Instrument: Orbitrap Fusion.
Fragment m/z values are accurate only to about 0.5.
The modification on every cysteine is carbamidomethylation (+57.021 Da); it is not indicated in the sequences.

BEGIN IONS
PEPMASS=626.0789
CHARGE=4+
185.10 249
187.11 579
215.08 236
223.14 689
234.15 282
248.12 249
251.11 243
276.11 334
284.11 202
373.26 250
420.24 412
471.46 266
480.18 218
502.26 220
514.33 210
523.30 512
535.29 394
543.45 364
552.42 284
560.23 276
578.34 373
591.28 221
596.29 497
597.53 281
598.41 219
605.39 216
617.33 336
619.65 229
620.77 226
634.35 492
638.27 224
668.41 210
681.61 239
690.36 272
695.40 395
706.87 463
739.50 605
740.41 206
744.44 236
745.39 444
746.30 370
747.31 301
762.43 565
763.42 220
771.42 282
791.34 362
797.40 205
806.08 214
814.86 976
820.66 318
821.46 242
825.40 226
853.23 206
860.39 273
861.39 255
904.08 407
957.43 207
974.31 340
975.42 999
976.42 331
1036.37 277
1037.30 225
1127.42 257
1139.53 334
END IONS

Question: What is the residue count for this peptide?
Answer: 22 residues in total.

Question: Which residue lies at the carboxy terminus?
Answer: Lysine, K.

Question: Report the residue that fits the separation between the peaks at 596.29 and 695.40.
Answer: Gap of 99.11 observed, consistent with residue mass 99.07 for valine (V).

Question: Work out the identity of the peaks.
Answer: 234.15 is b2, 284.11 is y2, 420.24 is y3, 502.26 is y12+++, 535.29 is y4, 596.29 is b6, 634.35 is y5, 695.40 is b7, 739.50 is b14++, 744.44 is y6-H2O, 762.43 is y6, 763.42 is y6 M+1, 904.08 is y15++, 1127.42 is b11, 1139.53 is y9

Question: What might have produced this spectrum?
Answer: K[Label:13C(6)15N(2)]PSTSSVTSDEK[Label:13C(6)15N(2)]VDYVQVDK[Label:13C(6)15N(2)]EK[Label:13C(6)15N(2)]
Reliability: 0.99
Alternatives: n/a

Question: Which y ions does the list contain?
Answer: y2, y3, y4, y5, y6, y9, y12 and y15.